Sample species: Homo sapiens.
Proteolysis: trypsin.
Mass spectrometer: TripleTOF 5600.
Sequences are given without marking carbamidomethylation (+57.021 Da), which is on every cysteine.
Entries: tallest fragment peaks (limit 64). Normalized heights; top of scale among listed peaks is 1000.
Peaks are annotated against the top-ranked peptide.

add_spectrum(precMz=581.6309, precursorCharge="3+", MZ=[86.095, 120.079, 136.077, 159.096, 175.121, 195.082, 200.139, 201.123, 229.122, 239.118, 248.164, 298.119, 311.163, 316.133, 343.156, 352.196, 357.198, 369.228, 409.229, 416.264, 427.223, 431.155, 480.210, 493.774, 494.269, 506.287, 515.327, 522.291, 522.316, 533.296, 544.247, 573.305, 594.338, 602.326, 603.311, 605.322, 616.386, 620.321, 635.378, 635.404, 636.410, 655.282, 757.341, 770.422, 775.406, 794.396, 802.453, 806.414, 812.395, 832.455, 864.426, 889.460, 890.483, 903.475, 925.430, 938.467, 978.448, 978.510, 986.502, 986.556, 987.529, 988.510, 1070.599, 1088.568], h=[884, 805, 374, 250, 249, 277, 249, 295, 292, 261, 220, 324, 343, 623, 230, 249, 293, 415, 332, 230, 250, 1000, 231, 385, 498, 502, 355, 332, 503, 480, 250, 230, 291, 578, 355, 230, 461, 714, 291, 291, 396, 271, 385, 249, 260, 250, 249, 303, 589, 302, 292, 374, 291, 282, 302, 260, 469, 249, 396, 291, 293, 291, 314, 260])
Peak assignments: immonium L/I (86.10), immonium F (120.08), y4-NH3^2 (201.12), b3-H2O (298.12), b3 (316.13), b4 (431.16), y5 (533.30), b5 (544.25), b7 (757.34), y7 (775.41), y8 (832.46), y9 (889.46), y10 (986.50)
Candidates:
* [Gln->pyro-Glu]-QGFDLNVPGGEIDASLK, probability 99%
Formula: C77H119N19O27
Calculated monoisotopic mass: 1741.8523 Da
Precursor mass error: +10.7 ppm
Bonds covered: 8 of 16
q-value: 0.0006
Precursor neutral mass: 1741.871 Da